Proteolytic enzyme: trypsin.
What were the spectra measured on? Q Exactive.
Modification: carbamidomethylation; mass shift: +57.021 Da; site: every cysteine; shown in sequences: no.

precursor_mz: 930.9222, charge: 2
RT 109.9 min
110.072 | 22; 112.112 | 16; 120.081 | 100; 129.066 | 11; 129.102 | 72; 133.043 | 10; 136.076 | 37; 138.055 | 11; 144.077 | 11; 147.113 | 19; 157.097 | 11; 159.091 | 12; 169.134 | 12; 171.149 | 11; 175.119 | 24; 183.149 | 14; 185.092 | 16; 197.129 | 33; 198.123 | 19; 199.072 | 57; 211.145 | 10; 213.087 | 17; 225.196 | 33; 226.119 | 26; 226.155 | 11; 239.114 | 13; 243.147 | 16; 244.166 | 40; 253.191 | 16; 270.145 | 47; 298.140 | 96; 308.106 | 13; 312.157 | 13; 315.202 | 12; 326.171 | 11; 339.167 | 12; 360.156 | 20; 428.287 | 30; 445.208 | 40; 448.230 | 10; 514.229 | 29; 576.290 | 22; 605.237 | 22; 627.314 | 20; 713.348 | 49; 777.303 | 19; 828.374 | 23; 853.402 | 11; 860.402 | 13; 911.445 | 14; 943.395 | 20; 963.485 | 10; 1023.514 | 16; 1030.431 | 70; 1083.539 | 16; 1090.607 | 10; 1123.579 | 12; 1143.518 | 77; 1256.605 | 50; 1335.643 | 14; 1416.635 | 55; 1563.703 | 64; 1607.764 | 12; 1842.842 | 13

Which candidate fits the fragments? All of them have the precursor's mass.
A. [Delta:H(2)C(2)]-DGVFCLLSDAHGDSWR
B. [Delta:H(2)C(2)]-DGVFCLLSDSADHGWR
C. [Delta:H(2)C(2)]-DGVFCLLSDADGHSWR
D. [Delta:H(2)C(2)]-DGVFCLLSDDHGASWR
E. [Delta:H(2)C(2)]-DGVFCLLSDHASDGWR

D
Matched b and y ions stand at 14 for A, 13 for B, 14 for C, 16 for D and 13 for E.

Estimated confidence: high, 90%
Ion assignments: immonium H = 110.072; immonium F = 120.081; int(GA) = 129.066; int(GV-28) = 129.102; immonium C(cam) = 133.043; int(GV) = 157.097; immonium W = 159.091; y_1 = 175.119; b_2 = 199.072; a_3 = 270.145; b_3 = 298.140; int(FC) = 308.106; b_4 = 445.208; y_3 = 448.230; y_5 = 576.290; b_5 = 605.237; y_6 = 713.348; y_7 = 828.374; y_15(2+) = 860.402; y_8 = 943.395; y_9 = 1030.431; y_10 = 1143.518; y_11 = 1256.605; y_12 = 1416.635; y_13 = 1563.703